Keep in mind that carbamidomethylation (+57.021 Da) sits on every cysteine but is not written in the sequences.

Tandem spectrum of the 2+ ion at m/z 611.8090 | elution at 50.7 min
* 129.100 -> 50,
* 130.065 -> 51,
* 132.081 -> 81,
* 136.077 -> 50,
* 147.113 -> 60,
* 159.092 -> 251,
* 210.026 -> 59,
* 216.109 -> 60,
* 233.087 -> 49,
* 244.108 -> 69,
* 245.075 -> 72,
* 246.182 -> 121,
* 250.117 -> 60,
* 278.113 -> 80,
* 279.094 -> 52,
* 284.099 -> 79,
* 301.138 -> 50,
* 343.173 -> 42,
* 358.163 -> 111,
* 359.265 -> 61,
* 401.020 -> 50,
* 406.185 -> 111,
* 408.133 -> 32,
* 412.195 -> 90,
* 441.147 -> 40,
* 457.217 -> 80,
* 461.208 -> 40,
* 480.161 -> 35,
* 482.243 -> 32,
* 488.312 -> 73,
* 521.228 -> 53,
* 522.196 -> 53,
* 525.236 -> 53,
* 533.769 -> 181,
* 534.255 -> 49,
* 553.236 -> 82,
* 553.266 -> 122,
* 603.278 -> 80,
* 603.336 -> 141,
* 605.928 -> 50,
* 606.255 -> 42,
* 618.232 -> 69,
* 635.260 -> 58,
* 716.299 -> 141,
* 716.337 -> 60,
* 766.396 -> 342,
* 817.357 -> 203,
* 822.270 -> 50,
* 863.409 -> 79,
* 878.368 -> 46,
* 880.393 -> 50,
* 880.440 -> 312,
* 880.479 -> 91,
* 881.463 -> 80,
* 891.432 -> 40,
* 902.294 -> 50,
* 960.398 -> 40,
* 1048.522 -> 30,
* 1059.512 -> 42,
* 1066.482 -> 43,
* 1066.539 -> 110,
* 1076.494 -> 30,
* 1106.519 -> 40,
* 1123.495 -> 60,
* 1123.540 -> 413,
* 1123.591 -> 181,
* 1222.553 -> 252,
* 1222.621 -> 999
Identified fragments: 147.113 y1, 246.182 y2, 359.265 y3, 488.312 y4, 603.336 y5, 766.396 y6, 880.440 y7, 1066.539 y8, 533.769 y8++, 1123.540 y9, 343.173 b3, 457.217 b4, 1076.494 b9, 863.409 y7-NH3, 1048.522 y8-H2O, 1106.519 y9-NH3, 553.266 y9-H2O++, 960.398 b8-NH3, 129.100 a2, 358.163 int(DEL), 136.077 imm. Y, 159.092 imm. W
Best match: VGWNYDELVK
Reliability: high, 99%
Alternative assignments: nothing close
PTMs: none; Calculated monoisotopic mass: 1221.6030 Da; Precursor mass error: +0.4 ppm; Backbone bonds with an ion: 9 of 9; Order taken from the database: none

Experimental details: Digestion: trypsin.